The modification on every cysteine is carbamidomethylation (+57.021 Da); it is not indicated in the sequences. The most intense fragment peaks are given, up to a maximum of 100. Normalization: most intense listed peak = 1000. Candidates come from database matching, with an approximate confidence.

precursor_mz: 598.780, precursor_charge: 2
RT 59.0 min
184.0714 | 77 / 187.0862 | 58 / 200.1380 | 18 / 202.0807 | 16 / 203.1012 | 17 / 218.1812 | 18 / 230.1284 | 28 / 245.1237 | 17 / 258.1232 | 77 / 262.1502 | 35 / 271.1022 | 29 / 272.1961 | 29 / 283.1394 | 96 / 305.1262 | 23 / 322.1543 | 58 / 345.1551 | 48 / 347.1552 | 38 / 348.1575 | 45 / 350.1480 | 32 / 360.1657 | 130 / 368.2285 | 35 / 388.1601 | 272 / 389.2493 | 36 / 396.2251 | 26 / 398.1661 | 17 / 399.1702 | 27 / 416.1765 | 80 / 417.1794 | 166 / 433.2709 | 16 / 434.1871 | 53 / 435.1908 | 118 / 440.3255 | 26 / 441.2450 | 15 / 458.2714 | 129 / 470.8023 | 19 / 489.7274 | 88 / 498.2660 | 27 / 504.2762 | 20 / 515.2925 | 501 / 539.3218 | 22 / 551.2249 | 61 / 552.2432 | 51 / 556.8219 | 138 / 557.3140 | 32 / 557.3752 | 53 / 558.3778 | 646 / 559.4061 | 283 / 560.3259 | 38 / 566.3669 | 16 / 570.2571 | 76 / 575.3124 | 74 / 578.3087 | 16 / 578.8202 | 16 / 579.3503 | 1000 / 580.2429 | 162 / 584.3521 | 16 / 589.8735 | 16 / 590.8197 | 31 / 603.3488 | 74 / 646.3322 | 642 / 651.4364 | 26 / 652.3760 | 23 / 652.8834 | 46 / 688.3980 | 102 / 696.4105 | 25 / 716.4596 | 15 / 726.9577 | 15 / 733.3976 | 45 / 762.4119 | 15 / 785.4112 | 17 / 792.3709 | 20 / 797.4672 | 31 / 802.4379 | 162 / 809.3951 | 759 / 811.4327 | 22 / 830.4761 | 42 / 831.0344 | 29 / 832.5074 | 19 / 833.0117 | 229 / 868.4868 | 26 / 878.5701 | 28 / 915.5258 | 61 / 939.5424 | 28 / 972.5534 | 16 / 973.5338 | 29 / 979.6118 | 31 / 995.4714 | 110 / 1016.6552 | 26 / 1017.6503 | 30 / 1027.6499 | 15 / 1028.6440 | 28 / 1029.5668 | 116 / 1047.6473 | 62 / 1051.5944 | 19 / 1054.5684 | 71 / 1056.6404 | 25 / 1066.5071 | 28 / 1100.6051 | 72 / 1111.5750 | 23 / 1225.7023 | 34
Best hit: (+43.01)-SAWYMGPVSR, probability 0.99
Chemical formula: C53H77N15O15S | Share of listed intensity explained: 34% | Backbone bonds with an ion: 7 of 9 | Protein: Crk-like protein (CRKL, P46109) | Species: Homo sapiens | Order not fixed by the main ion series: P7-V8, S9-R10
What each peak is: {"184.0714": "b2-18", "202.0807": "b2", "245.1237": "y2-17", "262.1502": "y2", "360.1657": "a3", "388.1601": "b3", "441.2450": "y4-17", "458.2714": "y4", "489.7274": "y8-17^2+", "498.2660": "y5-17", "515.2925": "y5", "551.2249": "b4", "646.3322": "y6", "792.3709": "y7-17", "809.3951": "y7", "995.4714": "y8", "1066.5071": "y9"}

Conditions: The sample derives from Homo sapiens. The sample: strain: BT-474; material: cultured breast cancer cells; extract: full proteome, hydrophilic strong anion exchange fractionation; fraction: 3. Proteolytic enzyme: trypsin. The method of fragmentation was HCD.